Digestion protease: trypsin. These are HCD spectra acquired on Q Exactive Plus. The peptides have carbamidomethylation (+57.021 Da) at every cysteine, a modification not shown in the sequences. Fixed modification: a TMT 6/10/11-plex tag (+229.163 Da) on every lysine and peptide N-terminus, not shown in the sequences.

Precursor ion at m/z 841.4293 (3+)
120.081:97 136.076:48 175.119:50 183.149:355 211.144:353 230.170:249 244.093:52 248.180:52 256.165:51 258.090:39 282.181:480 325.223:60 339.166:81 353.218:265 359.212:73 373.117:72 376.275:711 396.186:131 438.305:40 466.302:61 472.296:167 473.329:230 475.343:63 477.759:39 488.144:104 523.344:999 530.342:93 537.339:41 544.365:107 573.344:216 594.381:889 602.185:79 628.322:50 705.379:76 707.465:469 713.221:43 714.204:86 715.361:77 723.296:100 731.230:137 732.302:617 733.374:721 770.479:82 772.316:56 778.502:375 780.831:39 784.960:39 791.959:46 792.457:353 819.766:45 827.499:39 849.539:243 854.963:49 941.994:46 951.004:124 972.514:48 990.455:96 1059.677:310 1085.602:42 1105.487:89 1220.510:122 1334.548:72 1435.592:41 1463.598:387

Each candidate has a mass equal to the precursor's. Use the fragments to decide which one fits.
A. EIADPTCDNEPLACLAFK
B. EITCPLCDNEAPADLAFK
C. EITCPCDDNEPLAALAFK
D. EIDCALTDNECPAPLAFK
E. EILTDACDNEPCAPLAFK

Candidate C. A count of matched b and y ions gives 7 for A, 8 for B, 17 for C, 6 for D and 6 for E.

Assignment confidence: 99%
Assigned peaks: y1 at 376.275; y2 at 523.344; y3 at 594.381; y4 at 707.465; y5 at 778.502; y6 at 849.539; y8 at 1059.677; y8 2+ at 530.342; b1 at 359.212; b2 at 472.296; b3 at 573.344; b4 at 733.374; b6 at 990.455; b7 at 1105.487; b8 at 1220.510; b9 at 1334.548; b10 at 1463.598; b4-H2O at 715.361; a4 at 705.379; int PL-CO at 183.149; int PL at 211.144; int NE at 244.093; int LAA at 256.165; int CP at 258.090; int PLA at 282.181; int PLAA at 353.218; int PCD at 373.117; int PLAAL at 466.302; int PCDD at 488.144; int PLAALA at 537.339; int PCDDN at 602.185; int PCDDNE at 731.230; immonium F at 120.081; intact tag at 230.170